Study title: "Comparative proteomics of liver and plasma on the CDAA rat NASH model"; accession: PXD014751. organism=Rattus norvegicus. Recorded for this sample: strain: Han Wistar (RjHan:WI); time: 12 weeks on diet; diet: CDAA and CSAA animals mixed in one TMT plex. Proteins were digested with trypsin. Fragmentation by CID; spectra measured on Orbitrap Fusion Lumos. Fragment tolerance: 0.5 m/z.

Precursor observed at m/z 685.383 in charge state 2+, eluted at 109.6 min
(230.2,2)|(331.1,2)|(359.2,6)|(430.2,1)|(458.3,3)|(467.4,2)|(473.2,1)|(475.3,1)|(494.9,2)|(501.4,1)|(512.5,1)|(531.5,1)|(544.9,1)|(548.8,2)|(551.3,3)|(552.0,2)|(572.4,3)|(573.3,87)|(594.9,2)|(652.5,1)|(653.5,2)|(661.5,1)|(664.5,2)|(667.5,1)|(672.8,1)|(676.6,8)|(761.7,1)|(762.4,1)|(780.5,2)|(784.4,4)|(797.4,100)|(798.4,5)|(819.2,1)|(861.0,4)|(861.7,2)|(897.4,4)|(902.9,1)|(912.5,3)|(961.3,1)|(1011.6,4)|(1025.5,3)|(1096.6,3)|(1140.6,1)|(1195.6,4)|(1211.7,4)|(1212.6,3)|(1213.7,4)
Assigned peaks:
m/z 359.2: b1
m/z 458.3: b2
m/z 473.2: y4
m/z 573.3: b3
m/z 784.4: b5
m/z 797.4: y7
m/z 798.4: y7 M+1
m/z 897.4: b6
m/z 912.5: y8
m/z 1011.6: y9
m/z 1025.5: b7
m/z 1096.6: b8
m/z 1195.6: b9
What it could be:
1) [TMT6plex]-EVDPNIQAVR (almost certain, 99%)
Formula: C56[13C]4H101N16[15N]O19
Intensity explained: 77%
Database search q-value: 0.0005
Termini: one end was not made by the enzyme
Order taken from the database: P4-N5